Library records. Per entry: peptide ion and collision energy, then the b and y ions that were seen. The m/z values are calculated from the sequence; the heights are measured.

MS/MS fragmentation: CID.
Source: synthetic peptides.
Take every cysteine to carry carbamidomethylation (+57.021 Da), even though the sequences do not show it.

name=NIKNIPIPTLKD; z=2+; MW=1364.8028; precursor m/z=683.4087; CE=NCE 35
# m/z	Relative intensity	Ion
228.134	4	b(2)+
262.140	7	y(2)+
340.708	2	b(6)++
356.229	12	b(3)+
375.224	5	y(3)+
392.234	1	y(7)++
397.250	1	b(7)++
445.777	1	b(8)++
470.272	11	b(4)+
476.271	4	y(4)+
496.300	4	b(9)++
505.798	1	y(9)++
569.845	63	y(10)++
573.324	96	y(5)+
583.356	51	b(5)+
616.890	12	b(11)++
626.387	19	y(11)++
686.408	1	y(6)+
783.461	100	y(7)+
793.493	66	b(7)+
890.546	3	b(8)+
896.545	20	y(8)+
991.594	9	b(9)+
1010.588	49	y(9)+
1104.678	25	b(10)+
1138.683	26	y(10)+
1232.772	1	b(11)+
1251.767	1	y(11)+

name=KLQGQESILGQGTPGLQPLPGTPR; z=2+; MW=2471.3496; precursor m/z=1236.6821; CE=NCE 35
# m/z	Relative intensity	Ion
370.245	1	b(3)+
373.219	1	y(3)+
427.266	1	b(4)+
430.241	1	y(4)+
527.294	23	y(5)+
620.338	1	b(12)++
640.378	1	y(6)+
645.862	1	y(13)++
670.862	1	b(13)++
684.367	4	b(6)+
719.388	4	b(14)++
737.430	38	y(7)+
738.402	8	y(15)++
771.400	2	b(7)+
794.944	1	y(16)++
804.441	2	b(16)++
851.486	2	y(17)++
865.489	15	y(8)+
868.471	2	b(17)++
884.484	12	b(8)+
959.523	1	y(19)++
973.539	1	b(19)++
978.573	5	y(9)+
997.568	22	b(9)+
1022.065	1	b(20)++
1023.553	1	y(20)++
1035.595	6	y(10)+
1050.576	1	b(21)++
1052.063	1	y(21)++
1054.589	8	b(10)+
1116.093	4	y(22)++
1132.647	100	y(11)+
1149.626	1	b(23)++
1172.635	17	y(23)++
1182.648	27	b(11)+
1290.716	36	y(13)+
1340.717	37	b(13)+
1418.775	9	y(14)+
1437.770	2	b(14)+
1475.797	51	y(15)+
1494.791	2	b(15)+
1588.881	29	y(16)+
1607.875	13	b(16)+
1701.965	9	y(17)+
1735.934	24	b(17)+
1788.997	17	y(18)+
1832.986	2	b(18)+
1918.039	5	y(19)+
1946.071	24	b(19)+

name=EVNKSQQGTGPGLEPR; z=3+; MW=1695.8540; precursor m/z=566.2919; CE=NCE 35
# m/z	Relative intensity	Ion
175.119	1	y(1)+
201.111	3	y(3)++
229.118	3	b(2)+
257.653	1	y(4)++
272.172	33	y(2)+
286.164	1	y(5)++
334.690	80	y(6)++
343.161	4	b(3)+
363.201	38	y(7)++
401.214	26	y(3)+
407.706	5	b(7)++
413.725	8	y(8)++
436.217	4	b(8)++
442.235	12	y(9)++
471.256	3	b(4)+
486.741	13	b(9)++
506.265	48	y(10)++
514.298	10	y(4)+
515.252	20	b(10)++
558.288	7	b(5)+
570.294	1	y(11)++
571.320	10	y(5)+
592.289	3	b(12)++
613.810	13	y(12)++
648.831	12	b(13)++
668.373	100	y(6)+
677.857	6	y(13)++
686.347	6	b(6)+
713.352	12	b(14)++
725.394	47	y(7)+
734.879	28	y(14)++
784.413	1	y(15)++
814.405	4	b(7)+
826.442	8	y(8)+
871.427	2	b(8)+
883.463	13	y(9)+
972.474	6	b(9)+
1011.522	18	y(10)+
1029.496	9	b(10)+
1296.654	1	b(13)+

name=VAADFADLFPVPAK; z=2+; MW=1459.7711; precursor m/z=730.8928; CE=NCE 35
# m/z	Relative intensity	Ion
218.150	1	y(2)+
242.150	1	b(3)+
315.203	89	y(3)+
357.177	6	b(4)+
414.271	3	y(4)+
443.755	1	y(8)++
479.274	1	y(9)++
504.245	12	b(5)+
511.324	75	y(5)+
552.808	2	y(10)++
575.282	13	b(6)+
610.322	1	y(11)++
645.840	8	y(12)++
658.392	73	y(6)+
681.359	1	y(13)++
690.309	9	b(7)+
771.476	17	y(7)+
803.393	41	b(8)+
886.503	45	y(8)+
950.462	63	b(9)+
957.540	43	y(9)+
1047.515	5	b(10)+
1104.609	18	y(10)+
1146.583	100	b(11)+
1219.636	12	y(11)+
1243.636	1	b(12)+
1290.673	13	y(12)+
1314.673	8	b(13)+
1361.710	1	y(13)+

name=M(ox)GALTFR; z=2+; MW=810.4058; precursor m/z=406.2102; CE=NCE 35
# m/z	Relative intensity	Ion
175.119	4	y(1)+
205.064	43	b(2)+
268.663	2	y(4)++
276.101	47	b(3)+
304.182	1	y(5)++
322.187	19	y(2)+
389.185	16	b(4)+
423.235	50	y(3)+
490.233	3	b(5)+
536.319	100	y(4)+
607.356	20	y(5)+
637.301	1	b(6)+
664.378	13	y(6)+

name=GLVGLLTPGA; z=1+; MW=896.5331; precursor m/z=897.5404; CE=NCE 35
# m/z	Relative intensity	Ion
270.181	1	b(3)+
327.203	1	b(4)+
345.177	5	y(4)+
440.287	4	b(5)+
458.261	1	y(5)+
553.371	11	b(6)+
571.345	1	y(6)+
628.366	2	y(7)+
654.419	100	b(7)+
727.435	2	y(8)+
751.471	2	b(8)+
808.493	5	b(9)+
840.519	1	y(9)+

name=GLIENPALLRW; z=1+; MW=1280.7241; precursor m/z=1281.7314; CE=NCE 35
# m/z	Relative intensity	Ion
361.198	1	y(2)+
413.239	1	b(4)+
474.282	2	y(3)+
527.282	1	b(5)+
587.366	2	y(4)+
624.335	1	b(6)+
658.404	2	y(5)+
695.372	5	b(7)+
755.456	21	y(6)+
808.456	10	b(8)+
869.499	100	y(7)+
921.540	8	b(9)+
998.542	3	y(8)+
1077.641	36	b(10)+
1111.626	2	y(9)+
1224.710	1	y(10)+

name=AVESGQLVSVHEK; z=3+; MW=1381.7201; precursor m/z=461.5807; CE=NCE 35
# m/z	Relative intensity	Ion
147.113	1	y(1)+
171.113	19	b(2)+
256.645	1	y(4)++
276.155	1	y(2)+
300.155	4	b(3)+
300.161	4	y(5)++
349.695	2	y(6)++
387.187	2	b(4)+
413.214	1	y(3)+
444.209	1	b(5)+
470.267	1	y(8)++
512.283	1	y(4)+
542.293	24	y(10)++
554.293	1	b(11)++
572.267	1	b(6)+
599.315	9	y(5)+
606.815	100	y(11)++
618.815	1	b(12)++
656.349	8	y(12)++
685.352	2	b(7)+
698.383	2	y(6)+
784.420	1	b(8)+
811.467	1	y(7)+
871.452	1	b(9)+
939.526	1	y(8)+
970.520	1	b(10)+
996.547	1	y(9)+

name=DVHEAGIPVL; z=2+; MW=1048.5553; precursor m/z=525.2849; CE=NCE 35
# m/z	Relative intensity	Ion
215.103	1	b(2)+
231.170	2	y(2)+
276.624	1	b(5)++
305.135	1	b(6)++
328.223	87	y(3)+
352.162	1	b(3)+
361.677	1	b(7)++
410.203	39	b(8)++
418.237	1	y(8)++
441.307	1	y(4)+
459.738	81	b(9)++
481.204	1	b(4)+
552.241	2	b(5)+
569.366	1	y(6)+
609.263	2	b(6)+
698.408	1	y(7)+
722.347	100	b(7)+
819.400	4	b(8)+
835.467	1	y(8)+
918.468	21	b(9)+
934.536	1	y(9)+

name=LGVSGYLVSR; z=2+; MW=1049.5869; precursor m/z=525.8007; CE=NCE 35
# m/z	Relative intensity	Ion
171.113	4	b(2)+
175.119	2	y(1)+
262.151	20	y(2)+
270.181	13	b(3)+
319.187	1	y(5)++
357.213	9	b(4)+
361.219	21	y(3)+
391.214	1	y(7)++
414.235	8	b(5)+
440.748	28	y(8)++
469.259	4	y(9)++
474.303	25	y(4)+
577.298	10	b(6)+
637.367	22	y(5)+
690.382	12	b(7)+
694.388	52	y(6)+
781.420	100	y(7)+
789.451	15	b(8)+
876.483	2	b(9)+
880.489	12	y(8)+
937.510	13	y(9)+

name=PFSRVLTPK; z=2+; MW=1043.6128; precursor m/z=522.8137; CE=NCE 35
# m/z	Relative intensity	Ion
147.113	1	y(1)+
229.652	1	y(4)++
244.166	44	y(2)+
245.128	9	b(2)+
279.186	1	y(5)++
294.169	1	b(5)++
332.160	1	b(3)+
345.213	13	y(3)+
350.711	2	b(6)++
357.237	1	y(6)++
400.753	6	y(7)++
401.235	6	b(7)++
449.761	14	b(8)++
458.297	5	y(4)+
474.287	4	y(8)++
488.262	4	b(4)+
557.366	3	y(5)+
587.330	5	b(5)+
700.414	33	b(6)+
713.467	2	y(6)+
800.499	15	y(7)+
801.462	100	b(7)+
898.515	19	b(8)+
947.567	4	y(8)+

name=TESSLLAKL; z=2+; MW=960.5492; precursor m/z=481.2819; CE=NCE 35
# m/z	Relative intensity	Ion
231.098	39	b(2)+
260.197	14	y(2)+
279.205	1	y(5)++
318.130	5	b(3)+
331.234	12	y(3)+
366.237	1	y(7)++
405.162	1	b(4)+
415.735	20	b(8)++
430.758	1	y(8)++
444.318	14	y(4)+
518.246	3	b(5)+
557.402	6	y(5)+
631.330	7	b(6)+
644.434	10	y(6)+
702.367	17	b(7)+
731.466	100	y(7)+
830.462	14	b(8)+
860.509	1	y(8)+